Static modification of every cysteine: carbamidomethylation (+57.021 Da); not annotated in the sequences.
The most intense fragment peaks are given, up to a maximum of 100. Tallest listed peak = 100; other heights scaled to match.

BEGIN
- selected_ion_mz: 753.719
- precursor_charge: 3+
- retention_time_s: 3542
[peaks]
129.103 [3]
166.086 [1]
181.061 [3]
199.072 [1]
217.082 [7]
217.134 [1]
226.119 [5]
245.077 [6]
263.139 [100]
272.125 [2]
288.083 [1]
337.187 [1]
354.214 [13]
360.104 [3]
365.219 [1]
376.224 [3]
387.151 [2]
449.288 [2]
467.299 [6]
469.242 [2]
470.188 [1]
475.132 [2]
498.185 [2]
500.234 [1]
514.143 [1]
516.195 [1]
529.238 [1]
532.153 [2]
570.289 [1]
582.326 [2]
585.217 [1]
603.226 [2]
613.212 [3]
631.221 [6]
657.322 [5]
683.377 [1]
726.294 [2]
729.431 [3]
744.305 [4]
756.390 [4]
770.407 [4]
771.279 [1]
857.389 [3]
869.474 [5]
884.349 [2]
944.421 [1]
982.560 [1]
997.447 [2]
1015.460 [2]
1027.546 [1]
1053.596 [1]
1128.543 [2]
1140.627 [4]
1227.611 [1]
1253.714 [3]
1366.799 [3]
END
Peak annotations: {"y1 +F": 166.09, "y2 +P": 263.14, "y3 +L": 376.22, "y6 +PQK": 729.43, "y6^2+": 365.22, "b2 +DE": 245.08, "b3 +D": 360.10, "b4 +D": 475.13, "b5 +G": 532.15, "b6 +V": 631.22, "b7 +I": 744.31, "b8 +L": 857.39, "b9 +S": 944.42, "b10 +A": 1015.46, "b11 +I": 1128.54, "b12 +V": 1227.61, "b5-H2O": 514.14, "b6-H2O": 613.21, "b7-H2O": 726.29, "b10-H2O": 997.45, "a2": 217.08, "a6": 603.23, "int PQ": 226.12, "int DGV": 272.13, "int DDG": 288.08, "int PQK": 354.21, "int DDGV": 387.15, "int PQKL": 467.30, "int DPQK": 469.24}
Candidate: DEDDGVILSAIVSTDPQKLPF (confidence 0.99)
Mods: none
Molecular formula: C100H159N23O36
Intensity explained: 77%
Protein's organism: Homo sapiens
Precursor neutral mass: 2258.135 Da
Residues whose order the peaks leave open: D1-E2, S13-D15, P16-K18

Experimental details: The sample material stems from Homo sapiens. Fragmentation | HCD.